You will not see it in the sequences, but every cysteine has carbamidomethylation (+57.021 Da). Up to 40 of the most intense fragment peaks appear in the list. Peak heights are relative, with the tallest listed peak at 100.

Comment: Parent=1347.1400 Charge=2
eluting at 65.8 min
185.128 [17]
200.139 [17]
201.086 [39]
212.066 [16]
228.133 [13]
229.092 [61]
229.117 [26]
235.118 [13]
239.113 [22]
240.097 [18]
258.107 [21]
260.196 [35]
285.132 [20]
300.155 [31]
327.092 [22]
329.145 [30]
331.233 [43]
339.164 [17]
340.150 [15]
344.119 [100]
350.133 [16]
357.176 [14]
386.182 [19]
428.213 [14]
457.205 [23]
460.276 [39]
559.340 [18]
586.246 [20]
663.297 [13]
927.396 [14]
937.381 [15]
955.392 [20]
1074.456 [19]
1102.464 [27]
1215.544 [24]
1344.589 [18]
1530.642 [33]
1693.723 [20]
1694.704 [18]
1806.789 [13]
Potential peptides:
1. NNDLEMTHFIEGEYLAEQVEAIK, 99%
PTMs: none
Precursor error: -1.3 ppm
Intensity explained: 92%
Fragment ions:
185.128 [17] (LA internal)
200.139 [17] (QV-CO internal)
201.086 [39] (AE internal)
212.066 [16] (b2-NH3)
228.133 [13] (QV internal)
229.092 [61] (b2)
229.117 [26] (DL internal)
235.118 [13] (n/a)
239.113 [22] (TH internal)
240.097 [18] (EQ-H2O internal)
258.107 [21] (EQ internal)
260.196 [35] (y2)
285.132 [20] (HF internal)
300.155 [31] (IEG internal)
327.092 [22] (b3-NH3)
329.145 [30] (AEQ internal)
331.233 [43] (y3)
339.164 [17] (EQV-H2O internal)
340.150 [15] (n/a)
344.119 [100] (b3)
350.133 [16] (GEY internal)
357.176 [14] (EQV internal)
386.182 [19] (THF internal)
428.213 [14] (AEQV internal)
457.205 [23] (b4)
460.276 [39] (y4)
559.340 [18] (y5)
586.246 [20] (b5)
663.297 [13] (n/a)
927.396 [14] (a8)
937.381 [15] (b8-H2O)
955.392 [20] (b8)
1074.456 [19] (n/a)
1102.464 [27] (b9)
1215.544 [24] (b10)
1344.589 [18] (b11)
1530.642 [33] (b13)
1693.723 [20] (b14)
1694.704 [18] (n/a)
1806.789 [13] (b15)

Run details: The proteins had been digested by trypsin. The experiment used HCD for fragmentation.